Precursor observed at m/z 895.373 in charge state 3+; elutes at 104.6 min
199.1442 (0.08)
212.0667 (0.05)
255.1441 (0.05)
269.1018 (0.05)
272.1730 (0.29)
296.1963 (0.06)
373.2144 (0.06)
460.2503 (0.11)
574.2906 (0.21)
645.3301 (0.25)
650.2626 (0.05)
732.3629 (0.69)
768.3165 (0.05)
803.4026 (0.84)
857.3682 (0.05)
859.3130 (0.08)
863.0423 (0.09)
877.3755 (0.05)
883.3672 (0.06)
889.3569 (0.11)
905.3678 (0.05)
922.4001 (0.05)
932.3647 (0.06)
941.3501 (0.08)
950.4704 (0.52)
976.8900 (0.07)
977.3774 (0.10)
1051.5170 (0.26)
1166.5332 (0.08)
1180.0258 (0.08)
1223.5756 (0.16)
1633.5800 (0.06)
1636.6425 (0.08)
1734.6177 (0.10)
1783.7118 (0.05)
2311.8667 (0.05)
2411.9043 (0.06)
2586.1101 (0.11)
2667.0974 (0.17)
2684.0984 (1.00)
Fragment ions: 272.1730 [y2], 373.2144 [y3], 460.2503 [y4], 574.2906 [y5], 645.3301 [y6], 732.3629 [y7], 803.4026 [y8], 950.4704 [y9], 1051.5170 [y10], 1166.5332 [y11], 1223.5756 [y12], 922.4001 [b9], 1633.5800 [b16], 1734.6177 [b17], 941.3501 [b18++], 976.8900 [b19++], 2311.8667 [b23], 255.1441 [y2-NH3], 977.3774 [y19-NH3++], 212.0667 [b2-NH3], 768.3165 [b16-H3PO4++], 1636.6425 [b17-H3PO4], 859.3130 [b17-NH3++], 1783.7118 [b18-H3PO4], 932.3647 [b18-H2O++], 889.3569 [precursor-H2O+++], 2684.0984 [precursor]
Likeliest peptide: NNGQSVNHAAS[+79.9663]GDEGDTFASANSTPR (0.70); else NNGQS[+79.9663]VNHAASGDEGDTFASANSTPR (0.20)
Positional isomers that this scan does not fully resolve.
Precursor neutral mass: 2683.097 Da

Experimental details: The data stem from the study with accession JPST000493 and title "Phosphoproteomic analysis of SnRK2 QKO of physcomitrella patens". Sample conditions: organism: Physcomitrella patens. Proteolysis: trypsin. The instrument in this experiment was TripleTOF 5600.